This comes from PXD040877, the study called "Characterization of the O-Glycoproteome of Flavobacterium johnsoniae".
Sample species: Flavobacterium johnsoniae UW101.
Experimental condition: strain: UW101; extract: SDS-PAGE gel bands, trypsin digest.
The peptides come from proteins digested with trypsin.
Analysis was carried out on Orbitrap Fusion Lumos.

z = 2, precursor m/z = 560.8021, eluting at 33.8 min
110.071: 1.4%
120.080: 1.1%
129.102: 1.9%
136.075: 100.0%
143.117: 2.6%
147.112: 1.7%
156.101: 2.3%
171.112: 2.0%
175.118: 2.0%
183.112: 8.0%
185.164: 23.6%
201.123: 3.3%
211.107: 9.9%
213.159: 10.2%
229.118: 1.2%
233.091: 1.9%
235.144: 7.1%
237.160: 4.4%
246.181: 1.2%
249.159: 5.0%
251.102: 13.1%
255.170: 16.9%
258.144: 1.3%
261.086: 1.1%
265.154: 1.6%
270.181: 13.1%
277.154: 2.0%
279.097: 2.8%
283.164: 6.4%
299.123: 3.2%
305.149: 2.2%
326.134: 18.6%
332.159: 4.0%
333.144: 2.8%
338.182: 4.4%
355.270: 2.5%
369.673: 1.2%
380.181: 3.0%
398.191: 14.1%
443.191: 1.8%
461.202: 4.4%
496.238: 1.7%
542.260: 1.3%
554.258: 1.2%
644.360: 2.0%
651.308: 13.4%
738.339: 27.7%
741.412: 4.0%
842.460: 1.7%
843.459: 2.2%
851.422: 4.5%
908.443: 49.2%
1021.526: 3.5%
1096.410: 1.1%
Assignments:
* 136.075 = immonium Y
* 143.117 = internal LG-CO
* 171.112 = internal LG
* 175.118 = y1
* 183.112 = internal IS-H2O
* 185.164 = a2
* 201.123 = internal IS
* 213.159 = b2
* 258.144 = internal GIS
* 270.181 = b3
* 338.182 = y2
* 369.673 = y6 2+
* 554.258 = y4
* 651.308 = y5
* 738.339 = y6
* 851.422 = y7
* 908.443 = y8
* 1021.526 = y9
Match: VLGISPSEYR
Conf.: 99%
Mods: none; Formula: C50H81N13O16; Monoisotopic mass: 1119.5924 Da; Precursor error: -2.5 ppm; Bond coverage: 8 of 9; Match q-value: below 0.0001